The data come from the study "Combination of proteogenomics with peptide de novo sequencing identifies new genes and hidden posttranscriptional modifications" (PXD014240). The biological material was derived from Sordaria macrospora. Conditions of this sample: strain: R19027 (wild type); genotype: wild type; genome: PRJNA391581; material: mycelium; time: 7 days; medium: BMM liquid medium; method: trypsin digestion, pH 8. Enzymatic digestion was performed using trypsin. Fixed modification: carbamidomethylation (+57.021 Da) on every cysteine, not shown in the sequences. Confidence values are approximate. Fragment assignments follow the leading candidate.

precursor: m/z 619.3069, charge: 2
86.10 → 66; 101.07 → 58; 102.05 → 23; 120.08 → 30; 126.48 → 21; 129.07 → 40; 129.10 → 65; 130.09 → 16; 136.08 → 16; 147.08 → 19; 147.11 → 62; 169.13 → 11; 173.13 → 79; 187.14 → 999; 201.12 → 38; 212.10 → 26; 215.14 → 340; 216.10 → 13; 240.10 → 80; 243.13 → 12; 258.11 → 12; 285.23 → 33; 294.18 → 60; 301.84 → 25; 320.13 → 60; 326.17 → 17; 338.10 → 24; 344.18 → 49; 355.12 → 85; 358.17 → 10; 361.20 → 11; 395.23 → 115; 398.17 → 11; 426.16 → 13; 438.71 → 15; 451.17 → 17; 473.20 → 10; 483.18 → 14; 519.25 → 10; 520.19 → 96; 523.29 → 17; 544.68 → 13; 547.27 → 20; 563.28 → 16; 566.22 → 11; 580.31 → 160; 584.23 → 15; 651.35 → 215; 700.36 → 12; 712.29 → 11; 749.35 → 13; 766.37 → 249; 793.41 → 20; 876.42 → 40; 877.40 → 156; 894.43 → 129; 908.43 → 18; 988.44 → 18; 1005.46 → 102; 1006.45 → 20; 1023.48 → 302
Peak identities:
147.11 y1 +K
294.18 y2 +F
395.23 y3 +T
523.29 y4 +Q
580.31 y5 +G
651.35 y6 +A
766.37 y7 +D
894.43 y8 +Q
1023.48 y9 +E
215.14 b2 +TL
344.18 b3 +E
129.10 y1-H2O
130.09 y1-NH3
563.28 y5-NH3
749.35 y7-NH3
876.42 y8-H2O
877.40 y8-NH3
438.71 y8-H2O(2+)
1005.46 y9-H2O
1006.45 y9-NH3
187.14 a2
129.07 internal AG
240.10 internal EQ-H2O
243.13 internal LE
258.11 internal EQ
358.17 internal AGQT
86.10 imm. L/I
101.07 imm. Q
102.05 imm. E
120.08 imm. F
Interpretation: TLEQDAGQTFK
Reliability: confident, 99%
PTMs: none
Molecular formula: C53H84N14O20
Calculated mass: 1236.5986 Da
Precursor mass error: +0.5 ppm
Backbone bonds with an ion: 9 of 10
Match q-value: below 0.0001
Observed mass: 1236.599 Da